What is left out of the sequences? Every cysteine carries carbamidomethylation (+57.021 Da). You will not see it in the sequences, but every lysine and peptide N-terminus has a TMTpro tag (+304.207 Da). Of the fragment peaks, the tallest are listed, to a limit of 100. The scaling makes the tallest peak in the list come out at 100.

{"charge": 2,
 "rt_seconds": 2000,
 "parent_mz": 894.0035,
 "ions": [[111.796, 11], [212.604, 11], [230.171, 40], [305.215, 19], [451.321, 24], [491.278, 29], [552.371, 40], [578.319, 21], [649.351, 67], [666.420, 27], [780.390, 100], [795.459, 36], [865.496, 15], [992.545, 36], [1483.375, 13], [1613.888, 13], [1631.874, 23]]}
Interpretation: GESAMLVENTK (0.99)
Modifications: only the fixed ones; Chemical formula: C64[13C]14H133N15[15N]4O25S; Theoretical neutral mass: 1785.9792 Da; Precursor error: +7.4 ppm; Share of listed intensity explained: 76%; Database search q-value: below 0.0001; Protein match: Reticulon-4 (Rtn4, Q99P72)
Peak annotations: cleaved tag 305.215; y1 451.321; b2 491.278; y2 552.371; b3 578.319; b4 649.351; y3 666.420; b5 780.390; y4 795.459; b7 992.545

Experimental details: Sample source (organism): Mus musculus. Experimental condition: material: medial prefrontal cortex. The sample was digested using trypsin. The instrument in this experiment was Orbitrap Fusion Lumos.